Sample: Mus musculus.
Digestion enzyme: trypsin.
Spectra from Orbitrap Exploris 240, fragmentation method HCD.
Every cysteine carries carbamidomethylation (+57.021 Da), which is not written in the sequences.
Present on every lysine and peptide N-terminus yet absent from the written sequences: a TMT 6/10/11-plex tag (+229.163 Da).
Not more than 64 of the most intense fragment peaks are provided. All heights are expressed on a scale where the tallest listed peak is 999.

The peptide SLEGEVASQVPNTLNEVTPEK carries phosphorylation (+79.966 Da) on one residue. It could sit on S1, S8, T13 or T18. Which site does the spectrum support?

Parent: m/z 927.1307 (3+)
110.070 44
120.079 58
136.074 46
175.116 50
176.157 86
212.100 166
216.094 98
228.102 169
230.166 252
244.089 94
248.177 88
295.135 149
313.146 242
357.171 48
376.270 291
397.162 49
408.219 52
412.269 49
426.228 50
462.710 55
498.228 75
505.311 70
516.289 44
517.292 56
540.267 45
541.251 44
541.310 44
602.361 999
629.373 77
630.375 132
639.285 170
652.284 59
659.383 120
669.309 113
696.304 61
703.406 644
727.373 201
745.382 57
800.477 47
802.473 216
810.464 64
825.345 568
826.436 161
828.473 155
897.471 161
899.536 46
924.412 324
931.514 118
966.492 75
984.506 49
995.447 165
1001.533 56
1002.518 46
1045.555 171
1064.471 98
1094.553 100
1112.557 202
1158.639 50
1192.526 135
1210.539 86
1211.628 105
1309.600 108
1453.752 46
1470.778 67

The assignment to S1 agrees with b(3) at 639.285, b(5) at 825.345 and b(6) at 924.412, while the assignment to S8 does not. b(3) at 639.285, b(5) at 825.345 and b(6) at 924.412 will fit S1 but will not fit T13. Checked against y(4) at 703.406, b(5) at 825.345 and b(6) at 924.412: S1 fits, no fit for T18. Modified at S1: S(+79.97)LEGEVASQVPNTLNEVTPEK.

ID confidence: firm
Labelled peaks: y(3) = 602.361, y(4) = 703.406, b(5) = 825.345, b(6) = 924.412, y(1) = 376.270, whole tag = 230.166, internal PNT = 313.146, y(5) = 802.473, b(9)-H3PO4 = 1112.557, b(5)-H3PO4 = 727.373, y(7) = 1045.555, b(3) = 639.285, internal PN = 212.100, b(7) = 995.447, b(7)-H3PO4 = 897.471, b(6)-H3PO4 = 826.436, internal PNT-H2O = 295.135, b(9)-H2O = 1192.526, y(6) = 931.514, internal PNTLNE = 669.309, b(10) = 1309.600, b(10)-H3PO4 = 1211.628, internal SQ = 216.094, b(8)-H2O = 1064.471, internal NE = 244.089, b(9) = 1210.539, y(2) = 505.311, y(11) = 1470.778, b(4) = 696.304, internal PNTL = 426.228, y(8) = 1158.639, b(2)-H3PO4 = 412.269, b(1) = 397.162, b(8)-H3PO4 = 984.506, internal LNE = 357.171, y(11)-NH3 = 1453.752, internal PNTLN = 540.267, b(3)-H3PO4 = 541.310